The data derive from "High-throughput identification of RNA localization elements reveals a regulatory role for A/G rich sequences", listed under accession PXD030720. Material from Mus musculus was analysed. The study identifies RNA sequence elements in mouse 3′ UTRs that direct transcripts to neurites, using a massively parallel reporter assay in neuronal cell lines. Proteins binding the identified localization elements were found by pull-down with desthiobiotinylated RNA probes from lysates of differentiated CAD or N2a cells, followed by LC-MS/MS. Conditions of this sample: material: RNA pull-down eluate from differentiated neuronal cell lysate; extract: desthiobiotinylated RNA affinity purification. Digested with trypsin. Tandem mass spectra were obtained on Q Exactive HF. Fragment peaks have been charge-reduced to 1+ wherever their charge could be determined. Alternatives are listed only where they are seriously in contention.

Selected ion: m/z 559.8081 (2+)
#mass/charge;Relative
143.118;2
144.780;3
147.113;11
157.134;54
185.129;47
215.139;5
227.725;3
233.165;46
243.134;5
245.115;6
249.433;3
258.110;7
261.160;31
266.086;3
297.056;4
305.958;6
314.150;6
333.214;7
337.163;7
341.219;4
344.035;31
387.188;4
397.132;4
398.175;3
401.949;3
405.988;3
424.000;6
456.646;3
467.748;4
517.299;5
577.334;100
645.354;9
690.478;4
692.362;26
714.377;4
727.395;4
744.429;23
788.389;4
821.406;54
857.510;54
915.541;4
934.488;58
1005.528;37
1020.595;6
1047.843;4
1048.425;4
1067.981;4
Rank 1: IAIEDPFSVK
Confidence: 99%
Runners-up: none
PTMs: none
Chemical formula: C52H83N11O16
Calculated mass: 1117.6019 Da
Mass error: -0.2 ppm
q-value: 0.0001
Protein match: Terminal uridylyltransferase 4 (Tut4, B2RX14)
Residues: 691-700
Protein's organism: Mus musculus
Order taken from the database: P6-F7, S8-V9
Marked peaks:
577.334 y5
934.488 y8
821.406 y7
157.134 a2
185.129 b2
1005.528 y9
692.362 y6
147.113 y1
333.214 y3
215.139 int. IE-CO
243.134 int. IE
467.748 y8^2